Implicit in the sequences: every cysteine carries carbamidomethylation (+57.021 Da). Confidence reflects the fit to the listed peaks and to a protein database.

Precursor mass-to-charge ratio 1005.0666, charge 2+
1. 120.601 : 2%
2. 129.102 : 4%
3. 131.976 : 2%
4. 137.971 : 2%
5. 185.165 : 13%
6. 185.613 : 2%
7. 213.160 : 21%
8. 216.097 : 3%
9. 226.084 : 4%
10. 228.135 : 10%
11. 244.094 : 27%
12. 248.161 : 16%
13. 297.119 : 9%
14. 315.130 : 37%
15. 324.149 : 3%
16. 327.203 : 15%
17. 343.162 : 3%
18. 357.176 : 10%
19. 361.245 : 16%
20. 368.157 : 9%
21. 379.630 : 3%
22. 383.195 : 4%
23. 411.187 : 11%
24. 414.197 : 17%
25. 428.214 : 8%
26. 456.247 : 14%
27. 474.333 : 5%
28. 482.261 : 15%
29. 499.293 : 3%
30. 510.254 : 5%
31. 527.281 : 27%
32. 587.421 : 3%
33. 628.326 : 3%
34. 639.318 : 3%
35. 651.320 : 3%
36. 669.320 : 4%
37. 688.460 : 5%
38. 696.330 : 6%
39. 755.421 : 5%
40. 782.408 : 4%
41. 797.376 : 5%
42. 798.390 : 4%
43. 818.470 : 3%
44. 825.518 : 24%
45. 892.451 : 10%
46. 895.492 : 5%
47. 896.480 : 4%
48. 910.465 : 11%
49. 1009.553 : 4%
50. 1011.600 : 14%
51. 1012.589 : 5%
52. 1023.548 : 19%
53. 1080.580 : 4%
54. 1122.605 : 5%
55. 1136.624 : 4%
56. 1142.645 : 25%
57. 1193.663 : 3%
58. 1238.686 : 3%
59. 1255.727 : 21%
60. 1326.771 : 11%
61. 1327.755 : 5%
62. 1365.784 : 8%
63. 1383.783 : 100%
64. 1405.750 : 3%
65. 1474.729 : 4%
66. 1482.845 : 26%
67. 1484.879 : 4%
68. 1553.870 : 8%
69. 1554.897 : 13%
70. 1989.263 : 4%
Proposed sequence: VLNEAVGALMWHTIILTK
Probability: 0.99
Chemical formula: C93H153N23O24S; Error: +0.3 ppm; Explained intensity: 72%; Precursor neutral mass: 2008.119 Da
Fragment assignments: 129.102 [y1-H2O], 185.165 [a2], 213.160 [b2], 216.097 [internal-NE-CO], 226.084 [internal-NE-H2O], 228.135 [internal-LN], 244.094 [internal-NE], 248.161 [y2], 297.119 [internal-NEA-H2O], 315.130 [internal-NEA], 324.149 [internal-WH], 327.203 [b3], 357.176 [internal-LNE], 361.245 [y3], 414.197 [internal-NEAV], 428.214 [internal-LNEA], 456.247 [b4], 474.333 [y4], 510.254 [b5-NH3], 527.281 [b5], 587.421 [y5], 688.460 [y6], 825.518 [y7], 1011.600 [y8], 1142.645 [y9], 1238.686 [y10-NH3], 1255.727 [y10], 1326.771 [y11], 1365.784 [y12-H2O], 1383.783 [y12], 1482.845 [y13], 1553.870 [y14]

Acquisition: Species listed for the study: Spodoptera frugiperda and Trichoplusia ni. The sample: strain: High Five; material: cells; extract: tryptic peptides, high pH reversed-phase prefractionated; method: MaxQuant Andromeda peak list, HCD FTMS. Protein digestion was performed with trypsin. Peaks come from MaxQuant's processed lists, in which most multiply charged fragments are given as 1+.